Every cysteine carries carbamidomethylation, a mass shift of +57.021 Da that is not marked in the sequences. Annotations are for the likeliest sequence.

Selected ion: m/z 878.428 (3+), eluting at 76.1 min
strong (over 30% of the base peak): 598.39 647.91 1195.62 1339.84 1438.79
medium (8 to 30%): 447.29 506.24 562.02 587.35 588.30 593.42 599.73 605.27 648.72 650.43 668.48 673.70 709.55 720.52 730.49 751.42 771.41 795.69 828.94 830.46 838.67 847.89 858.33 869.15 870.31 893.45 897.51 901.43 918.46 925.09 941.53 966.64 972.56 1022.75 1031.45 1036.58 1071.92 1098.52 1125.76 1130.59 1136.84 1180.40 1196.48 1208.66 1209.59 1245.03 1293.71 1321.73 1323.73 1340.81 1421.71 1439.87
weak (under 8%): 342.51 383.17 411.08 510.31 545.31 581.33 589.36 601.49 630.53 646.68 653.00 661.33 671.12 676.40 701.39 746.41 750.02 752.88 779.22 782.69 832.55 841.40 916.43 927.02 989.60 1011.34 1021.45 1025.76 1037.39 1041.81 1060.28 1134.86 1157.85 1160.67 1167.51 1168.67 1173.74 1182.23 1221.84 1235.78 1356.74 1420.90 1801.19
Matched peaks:
593.42: y5
650.43: y6
751.42: y7
506.24: y9++
1098.52: y10
1195.62: y11
598.39: y11++
647.91: y12++
709.55: b6
1125.76: b10
1339.84: b12
1438.79: b13
897.51: y8-NH3
795.69: y15-H2O++
447.29: b4-H2O
893.45: b8-H2O
1208.66: b11-H2O
1321.73: b12-H2O
1420.90: b13-H2O
1196.48: y11 13C
1209.59: b11-H2O 13C
1340.81: b12 13C
1439.87: b13 13C
Rank 1: SYLTMLTTDVTLVPSPYTGDDSTR
How sure: very likely
PTMs: none | Formula: C114H181N27O42S | Monoisotopic mass: 2632.2578 Da | Intensity explained: 41% | Backbone bonds with an ion: 9 of 23

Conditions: In terms of species, the sample is from Cutibacterium granulosum DSM 20700. Cleaved with trypsin. Precursors were fragmented using CID; instrument: Orbitrap Fusion Lumos. Low-resolution MS/MS; allow 0.5 m/z on fragment masses.